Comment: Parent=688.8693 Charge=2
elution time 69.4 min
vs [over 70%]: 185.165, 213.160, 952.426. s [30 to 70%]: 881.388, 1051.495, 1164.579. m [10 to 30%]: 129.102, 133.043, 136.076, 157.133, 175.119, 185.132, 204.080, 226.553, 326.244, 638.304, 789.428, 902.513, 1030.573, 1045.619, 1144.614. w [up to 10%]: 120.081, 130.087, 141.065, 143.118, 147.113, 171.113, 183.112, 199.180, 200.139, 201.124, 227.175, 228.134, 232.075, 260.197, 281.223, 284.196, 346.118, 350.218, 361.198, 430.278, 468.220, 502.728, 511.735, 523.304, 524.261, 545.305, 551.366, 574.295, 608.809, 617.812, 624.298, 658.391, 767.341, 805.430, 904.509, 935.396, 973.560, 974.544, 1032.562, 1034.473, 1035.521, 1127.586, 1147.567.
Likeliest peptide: VILVANENYWR
Confidence in the match: high, 99%
PTMs: none | Formula: C64H97N17O17 | Precursor error: -0.6 ppm | Explained intensity: 63% | Bond coverage: 9 of 10 | Protein: ABC-type dipeptide transport system, periplasmic component (Ferpe_0304, H9UAA2) | Neutral mass: 1375.724 Da | Order not fixed by the main ion series: V1-I2
Peak identities: 136.076 imm. Y, 143.118 VA-CO internal, 171.113 VA internal, 175.119 y1, 185.165 a2, 199.180 IL-CO internal, 213.160 b2, 227.175 IL internal, 284.196 LVA internal, 326.244 b3, 361.198 y2, 524.261 y3, 638.304 y4, 767.341 y5, 881.388 y6, 935.396 y7-NH3, 952.426 y7, 1034.473 y8-NH3, 1051.495 y8, 1164.579 y9

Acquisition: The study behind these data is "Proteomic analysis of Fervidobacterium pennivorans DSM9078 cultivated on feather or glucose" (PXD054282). The sample under study is from Fervidobacterium pennivorans DSM 9078. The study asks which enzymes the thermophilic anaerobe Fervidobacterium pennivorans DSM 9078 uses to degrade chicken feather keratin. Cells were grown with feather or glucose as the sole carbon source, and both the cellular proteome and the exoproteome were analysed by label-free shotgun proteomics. Recorded for this sample: strain: DSM 9078; genome: CP003260. The protein sample was treated with trypsin for digestion. Measured on Orbitrap Exploris 480.